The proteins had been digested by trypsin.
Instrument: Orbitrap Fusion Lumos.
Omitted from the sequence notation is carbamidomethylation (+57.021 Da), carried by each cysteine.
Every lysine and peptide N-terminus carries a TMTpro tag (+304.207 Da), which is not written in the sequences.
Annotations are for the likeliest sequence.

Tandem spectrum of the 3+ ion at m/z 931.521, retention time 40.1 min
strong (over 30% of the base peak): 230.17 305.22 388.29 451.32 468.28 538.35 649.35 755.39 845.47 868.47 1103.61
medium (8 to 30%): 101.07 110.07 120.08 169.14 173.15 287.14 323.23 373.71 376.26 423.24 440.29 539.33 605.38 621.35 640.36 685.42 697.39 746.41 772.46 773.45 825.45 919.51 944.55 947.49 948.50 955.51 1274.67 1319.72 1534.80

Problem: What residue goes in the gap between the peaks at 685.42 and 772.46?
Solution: The gap comes to 87.04. The residue that fits is serine (S), residue mass 87.03.

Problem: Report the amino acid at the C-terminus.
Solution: K, that is, lysine.

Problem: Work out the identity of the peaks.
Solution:
- y1, 451.32
- y2, 538.35
- y3, 685.42
- y4, 772.46
- y5, 919.51
- y7, 1103.61
- b1, 468.28
- b3, 640.36
- b4, 755.39
- b5, 868.47
- b6, 955.51
- b10++, 845.47
- a1, 440.29
- imm. Q, 101.07
- imm. F, 120.08
- tag ion, 305.22

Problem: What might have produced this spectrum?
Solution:
* YATDISSSQKPSFSFSK (very high)